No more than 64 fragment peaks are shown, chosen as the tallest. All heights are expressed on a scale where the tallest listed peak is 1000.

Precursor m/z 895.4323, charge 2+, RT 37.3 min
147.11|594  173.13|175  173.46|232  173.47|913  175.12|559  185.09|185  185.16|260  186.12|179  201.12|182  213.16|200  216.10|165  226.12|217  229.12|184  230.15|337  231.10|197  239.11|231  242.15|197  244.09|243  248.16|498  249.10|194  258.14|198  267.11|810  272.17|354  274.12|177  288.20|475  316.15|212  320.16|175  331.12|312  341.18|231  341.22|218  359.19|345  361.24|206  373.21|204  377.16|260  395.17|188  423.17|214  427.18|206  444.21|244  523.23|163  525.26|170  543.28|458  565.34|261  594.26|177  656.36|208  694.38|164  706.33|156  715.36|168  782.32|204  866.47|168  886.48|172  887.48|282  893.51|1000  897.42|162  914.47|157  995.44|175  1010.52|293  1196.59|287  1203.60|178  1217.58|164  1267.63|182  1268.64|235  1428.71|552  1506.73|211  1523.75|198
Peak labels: [(147.11, "y1"), (248.16, "y2"), (361.24, "y3"), (565.34, "y5"), (694.38, "y6"), (866.47, "y8"), (1196.59, "y12"), (1267.63, "y13"), (1523.75, "y15"), (267.11, "b2"), (395.17, "b3"), (523.23, "b4"), (594.26, "b5"), (782.32, "b7"), (427.18, "b8++"), (995.44, "b10"), (230.15, "y2-H2O"), (1506.73, "y15-NH3"), (249.10, "b2-H2O"), (377.16, "b3-H2O"), (239.11, "a2"), (274.12, "internal-MAA"), (1268.64, "y13 M+1")]
Match: HEQQAGMAAATEGFLTK, almost certain
Molecular formula: C76H120N22O26S
Theoretical neutral mass: 1788.8465 Da
Residues the ladder does not order: H1-E2, G6-M7, G13-F14

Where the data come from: Benchmarking of proteomic stable isotope probing: peptides from E. coli grown with defined 13C enrichment (2%, 5%, 50%) were spiked into mouse fecal microbiome peptides at 10:1 or 100:1 ratios, in triplicate. The aim was to assess detection and atom% quantification of labeled peptides in a complex community background. The sample: organism: mouse gut microbiome with Escherichia coli spike-in; material: feces peptides spiked with E. coli peptides; treatment: 13C-labeled E. coli peptide spike-in; dose: 2 atom% 13C. Digest: trypsin. The instrument in this experiment was Orbitrap Fusion; ions were fragmented by HCD.